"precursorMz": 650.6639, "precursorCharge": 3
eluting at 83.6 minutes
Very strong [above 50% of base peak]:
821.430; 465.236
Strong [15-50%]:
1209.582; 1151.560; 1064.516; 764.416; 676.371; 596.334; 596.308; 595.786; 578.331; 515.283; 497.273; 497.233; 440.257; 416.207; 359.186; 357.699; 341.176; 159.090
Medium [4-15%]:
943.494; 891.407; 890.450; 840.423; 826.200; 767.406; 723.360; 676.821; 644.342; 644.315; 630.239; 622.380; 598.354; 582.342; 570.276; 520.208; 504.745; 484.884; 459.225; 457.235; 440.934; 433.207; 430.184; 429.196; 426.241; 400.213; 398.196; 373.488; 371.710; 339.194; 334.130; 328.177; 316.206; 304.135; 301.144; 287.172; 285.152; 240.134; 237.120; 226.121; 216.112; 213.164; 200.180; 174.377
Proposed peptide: TAVSVGVQGSGWGWLGFNK, near certain
Modified residues: none; Elemental formula: C90H132N24O25; Mass error: -5.0 ppm; Bonds covered: 9 of 18; Protein match: Superoxide dismutase [Mn], mitochondrial (Sod2, P07895); Location: 136-154; Protein's organism: Rattus norvegicus; Precursor neutral mass: 1948.970 Da; Specificity: one end was not made by the enzyme
Ions assigned: 465.24 = y4 | 578.33 = y5 | 764.42 = y6 | 821.43 = y7 | 1064.52 = y9 | 1151.56 = y10 | 359.19 = b4 | 515.28 = b6 | 943.49 = b11 | 595.79 = y11-H2O^2 | 341.18 = b4-H2O | 440.26 = b5-H2O | 497.27 = b6-H2O | 596.33 = b7-H2O | 430.18 = int(WGW) | 159.09 = W immonium

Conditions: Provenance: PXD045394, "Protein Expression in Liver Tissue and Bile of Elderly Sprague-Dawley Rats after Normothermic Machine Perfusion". The material is from Rattus norvegicus. The study asks how donor age affects liver graft quality during normothermic ex vivo machine perfusion. Livers from 3- and 12-month-old rats were either perfused for 6 hours at 37 °C or kept in static cold storage as reference (6 per group). Liver tissue and bile after perfusion were analysed by label-free proteomics. Sample details: strain: Sprague-Dawley; material: liver tissue. The proteins had been digested by trypsin. MS/MS acquired on impact II.